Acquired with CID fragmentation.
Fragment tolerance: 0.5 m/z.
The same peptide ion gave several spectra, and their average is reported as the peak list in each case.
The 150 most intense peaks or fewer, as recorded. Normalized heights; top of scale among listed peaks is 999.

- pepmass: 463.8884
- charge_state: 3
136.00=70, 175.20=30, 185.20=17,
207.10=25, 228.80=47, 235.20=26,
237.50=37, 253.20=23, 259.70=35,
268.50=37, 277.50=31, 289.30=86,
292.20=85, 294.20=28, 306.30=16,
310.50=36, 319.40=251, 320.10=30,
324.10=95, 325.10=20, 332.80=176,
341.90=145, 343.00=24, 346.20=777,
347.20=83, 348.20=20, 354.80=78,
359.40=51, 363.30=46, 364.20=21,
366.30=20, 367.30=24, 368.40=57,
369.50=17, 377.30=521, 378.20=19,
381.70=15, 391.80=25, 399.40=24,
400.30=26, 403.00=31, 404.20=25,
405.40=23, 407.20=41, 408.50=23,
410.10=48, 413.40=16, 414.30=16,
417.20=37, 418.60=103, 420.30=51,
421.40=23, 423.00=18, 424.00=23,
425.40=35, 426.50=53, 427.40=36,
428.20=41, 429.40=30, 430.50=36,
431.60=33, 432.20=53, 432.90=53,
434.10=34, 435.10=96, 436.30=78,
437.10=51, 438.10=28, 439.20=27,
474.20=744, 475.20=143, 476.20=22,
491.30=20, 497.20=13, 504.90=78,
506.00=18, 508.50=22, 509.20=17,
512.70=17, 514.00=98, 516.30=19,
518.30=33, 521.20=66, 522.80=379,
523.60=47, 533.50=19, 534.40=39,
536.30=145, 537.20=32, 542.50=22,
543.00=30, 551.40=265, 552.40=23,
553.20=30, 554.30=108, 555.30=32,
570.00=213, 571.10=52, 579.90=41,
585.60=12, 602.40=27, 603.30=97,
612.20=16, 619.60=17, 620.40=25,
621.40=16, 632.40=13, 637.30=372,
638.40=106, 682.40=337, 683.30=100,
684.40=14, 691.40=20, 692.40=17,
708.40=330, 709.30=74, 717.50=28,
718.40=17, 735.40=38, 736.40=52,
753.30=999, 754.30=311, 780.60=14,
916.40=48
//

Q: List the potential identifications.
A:
1. HDLSTQAYQGGGR - 99%

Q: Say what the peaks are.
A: [(175.20, "y1"), (289.30, "y3"), (346.20, "y4"), (474.20, "y5"), (637.30, "y6"), (319.40, "y6 2+"), (708.40, "y7"), (418.60, "y8 2+"), (253.20, "b2"), (366.30, "b3"), (554.30, "b5"), (682.40, "b6"), (341.90, "b6 2+"), (753.30, "b7"), (377.30, "b7 2+"), (916.40, "b8"), (522.80, "b9 2+"), (551.40, "b10 2+"), (536.30, "b5-H2O"), (332.80, "b6-H2O 2+"), (514.00, "b9-H2O 2+"), (475.20, "y5 isotope"), (537.20, "b5-H2O isotope"), (555.30, "b5 isotope"), (638.40, "y6 isotope"), (683.30, "b6 isotope"), (709.30, "y7 isotope"), (754.30, "b7 isotope")]

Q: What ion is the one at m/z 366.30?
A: Peak m/z 366.30 -> b3: the first 3 residues (HDL), charge 1+.

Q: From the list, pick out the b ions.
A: b2, b3, b5, b6, b7, b8, b9 and b10.

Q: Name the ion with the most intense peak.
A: The identity of the m/z 753.30 peak is b7: the first 7 residues (HDLSTQA), charge 1+.

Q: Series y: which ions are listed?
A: y1, y3, y4, y5, y6, y7 and y8.